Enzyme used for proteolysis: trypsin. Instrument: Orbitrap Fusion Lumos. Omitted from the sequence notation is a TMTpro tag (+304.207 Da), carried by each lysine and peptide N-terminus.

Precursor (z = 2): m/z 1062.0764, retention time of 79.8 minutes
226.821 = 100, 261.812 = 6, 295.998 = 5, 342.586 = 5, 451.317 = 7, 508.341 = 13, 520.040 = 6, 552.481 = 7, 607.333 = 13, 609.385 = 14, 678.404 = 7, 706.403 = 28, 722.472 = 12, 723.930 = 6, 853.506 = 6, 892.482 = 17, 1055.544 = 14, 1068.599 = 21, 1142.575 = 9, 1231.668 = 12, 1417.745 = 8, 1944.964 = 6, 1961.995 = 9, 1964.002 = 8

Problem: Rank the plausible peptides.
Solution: NSTVWYSQMLTGK
Est. probability: 99%

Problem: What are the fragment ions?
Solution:
451.317: y1+
508.341: y2+
609.385: y3+
722.472: y4+
853.506: y5+
1068.599: y7+
1231.668: y8+
1417.745: y9+
607.333: b3+
706.403: b4+
892.482: b5+
1055.544: b6+
1142.575: b7+
678.404: a4+

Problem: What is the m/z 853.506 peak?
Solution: Identity of m/z 853.506: y5+ - the last 5 residues (MLTGK), charge 1+.